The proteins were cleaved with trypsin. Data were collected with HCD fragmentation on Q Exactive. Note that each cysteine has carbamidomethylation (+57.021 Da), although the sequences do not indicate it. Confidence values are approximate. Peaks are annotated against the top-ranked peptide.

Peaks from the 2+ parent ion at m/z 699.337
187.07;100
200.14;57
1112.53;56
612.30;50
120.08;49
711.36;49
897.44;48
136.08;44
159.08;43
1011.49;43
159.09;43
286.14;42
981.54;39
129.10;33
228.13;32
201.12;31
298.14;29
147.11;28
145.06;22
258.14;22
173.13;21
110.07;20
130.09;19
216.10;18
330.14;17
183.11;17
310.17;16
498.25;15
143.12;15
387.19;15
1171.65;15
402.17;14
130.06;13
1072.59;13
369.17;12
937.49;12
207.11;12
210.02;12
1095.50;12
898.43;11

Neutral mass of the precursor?
Taking the proton mass 1.00728 off the m/z and then multiplying by 2 gives 1396.659 Da.

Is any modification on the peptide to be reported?
None.

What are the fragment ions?
129.10 is y1-18; 130.09 is y1-17; 136.08 is imm Y; 147.11 is y1; 159.08 is a2; 159.09 is imm W; 173.13 is internal-VT-28; 183.11 is internal-VT-18; 187.07 is b2; 201.12 is internal-VT; 216.10 is internal-TN; 258.14 is a3; 286.14 is b3; 310.17 is y2; 369.17 is b4-18; 387.19 is b4; 402.17 is internal-TNW; 498.25 is y4; 612.30 is y5; 711.36 is y6; 897.44 is y7; 1011.49 is y8; 1095.50 is y9-17; 1112.53 is y9

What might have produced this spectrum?
DAVTNWVNSTYK - 99%

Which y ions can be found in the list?
y1, y2, y4, y5, y6, y7, y8 and y9.

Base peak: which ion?
It is b2 at m/z 187.07: the first 2 residues (DA), charge 1+.